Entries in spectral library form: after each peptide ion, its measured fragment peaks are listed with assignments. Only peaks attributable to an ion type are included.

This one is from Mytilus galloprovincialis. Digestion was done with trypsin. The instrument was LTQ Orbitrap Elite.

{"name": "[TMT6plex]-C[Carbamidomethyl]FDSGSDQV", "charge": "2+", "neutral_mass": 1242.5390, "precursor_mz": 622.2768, "peaks": [[101.070, 0.10, "Q immonium"], [118.086, 0.08, "y1"], [120.081, 0.07, "F immonium"], [133.043, 0.05, "C(cam) immonium"], [228.134, 0.13, "y2-18"], [229.118, 0.25, "y2-17"], [230.170, 0.27, "whole tag"], [362.206, 0.11, "a1"], [390.201, 0.35, "b1"], [509.275, 0.11, "a2"], [537.270, 0.28, "b2"], [652.297, 1.00, "b3"], [711.332, 0.12, "a4"], [721.322, 0.06, "b4-18"], [739.329, 0.39, "b4"], [768.356, 0.16, "a5"], [778.338, 0.15, "b5-18"], [796.353, 0.46, "b5"], [855.385, 0.25, "a6"], [865.370, 0.21, "b6-18"], [883.375, 0.22, "b6"], [998.412, 0.47, "b7"], [1126.464, 0.07, "b8"]]}
Posterior probability: 0.99